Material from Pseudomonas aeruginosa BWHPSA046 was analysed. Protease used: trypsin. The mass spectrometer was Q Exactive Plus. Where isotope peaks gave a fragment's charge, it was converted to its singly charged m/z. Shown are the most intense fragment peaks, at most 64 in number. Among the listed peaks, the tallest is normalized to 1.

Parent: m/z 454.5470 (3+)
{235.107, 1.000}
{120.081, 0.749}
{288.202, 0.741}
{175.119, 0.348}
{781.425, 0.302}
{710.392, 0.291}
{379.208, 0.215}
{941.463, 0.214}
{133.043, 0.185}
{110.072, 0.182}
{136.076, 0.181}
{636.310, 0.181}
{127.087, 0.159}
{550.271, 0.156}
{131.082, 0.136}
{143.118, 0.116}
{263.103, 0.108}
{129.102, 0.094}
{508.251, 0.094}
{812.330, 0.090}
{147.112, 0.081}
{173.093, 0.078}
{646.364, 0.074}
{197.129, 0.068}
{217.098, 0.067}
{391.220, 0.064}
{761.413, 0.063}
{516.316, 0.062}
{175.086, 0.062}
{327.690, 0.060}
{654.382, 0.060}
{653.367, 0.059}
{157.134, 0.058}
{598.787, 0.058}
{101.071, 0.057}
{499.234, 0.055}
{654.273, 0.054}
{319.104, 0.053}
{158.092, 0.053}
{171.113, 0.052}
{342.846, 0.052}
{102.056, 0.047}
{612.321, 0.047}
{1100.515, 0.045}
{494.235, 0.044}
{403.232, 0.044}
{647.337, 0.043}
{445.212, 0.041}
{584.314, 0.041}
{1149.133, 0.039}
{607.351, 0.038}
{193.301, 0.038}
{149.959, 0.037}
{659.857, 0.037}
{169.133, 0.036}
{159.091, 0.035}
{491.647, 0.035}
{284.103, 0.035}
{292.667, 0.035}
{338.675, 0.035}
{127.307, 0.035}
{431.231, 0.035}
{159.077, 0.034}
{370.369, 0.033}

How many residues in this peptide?
Peptide length = 12 residues.

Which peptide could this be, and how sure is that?
DFSAC(+57.02)AGHIDLR (99%)

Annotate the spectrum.
H immonium (110.072) | F immonium (120.081) | internal SA-CO (131.082) | C(cam) immonium (133.043) | y1-NH3 (158.092) | internal SA (159.077) | y1 (175.119) | a2 (235.107) | b2 (263.103) | y2 (288.202) | internal AGHI (379.208) | y7++ (391.220) | y3 (403.232) | y4 (516.316) | y10++ (550.271) | y5 (653.367) | y6 (710.392) | y7 (781.425) | y8 (941.463)

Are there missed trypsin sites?
No missed sites.